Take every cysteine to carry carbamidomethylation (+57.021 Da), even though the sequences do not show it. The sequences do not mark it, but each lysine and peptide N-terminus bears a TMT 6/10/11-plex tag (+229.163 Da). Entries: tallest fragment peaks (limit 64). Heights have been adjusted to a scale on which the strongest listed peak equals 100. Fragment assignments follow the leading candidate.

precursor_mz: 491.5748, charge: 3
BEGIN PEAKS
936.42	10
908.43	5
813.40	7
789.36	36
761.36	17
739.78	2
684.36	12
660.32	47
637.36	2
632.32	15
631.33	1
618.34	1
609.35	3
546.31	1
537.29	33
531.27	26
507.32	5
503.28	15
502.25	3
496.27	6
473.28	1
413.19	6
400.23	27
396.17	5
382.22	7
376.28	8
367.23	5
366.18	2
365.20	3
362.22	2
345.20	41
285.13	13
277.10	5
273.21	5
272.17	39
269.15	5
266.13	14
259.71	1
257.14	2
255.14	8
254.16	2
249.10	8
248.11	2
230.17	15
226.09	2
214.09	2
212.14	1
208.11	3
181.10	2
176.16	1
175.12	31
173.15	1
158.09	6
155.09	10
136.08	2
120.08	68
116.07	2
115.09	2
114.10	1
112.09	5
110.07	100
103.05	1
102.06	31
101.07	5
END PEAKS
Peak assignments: 110.07 is imm H | 120.08 is imm F | 660.32 is b3 | 345.20 is b1 | 272.17 is y2 | 789.36 is b4 | 537.29 is y4 | 102.06 is imm E | 175.12 is y1 | 400.23 is y3 | 531.27 is b2 | 761.36 is a4 | 632.32 is a3 | 503.28 is a2 | 230.17 is intact tag | 266.13 is int(HQ) | 285.13 is int(FH) | 684.36 is y5 | 936.42 is b5 | 255.14 is y2-NH3 | 382.22 is y3-H2O | 813.40 is y6 | 413.19 is int(FHQ) | 158.09 is y1-NH3 | 908.43 is a5 | 101.07 is imm Q | 269.15 is y4^2+ | 112.09 is imm R-NH3 | 254.16 is y2-H2O | 257.14 is int(FH-CO)
Proposed peptides:
  DWEQ[Deamidated]FHQPR 99%
Mods: deamidation on Q4; Calculated monoisotopic mass: 1471.7047 Da; Error: -1.5 ppm; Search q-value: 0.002; Measured neutral mass: 1471.703 Da

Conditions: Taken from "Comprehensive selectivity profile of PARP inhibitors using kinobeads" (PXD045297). Source organism: Homo sapiens. Experimental condition: material: lysate mix of HEK293, K-562, HepG2 cells and placenta; method: kinobeads pull-down, TMT labelled. Cleaved with trypsin.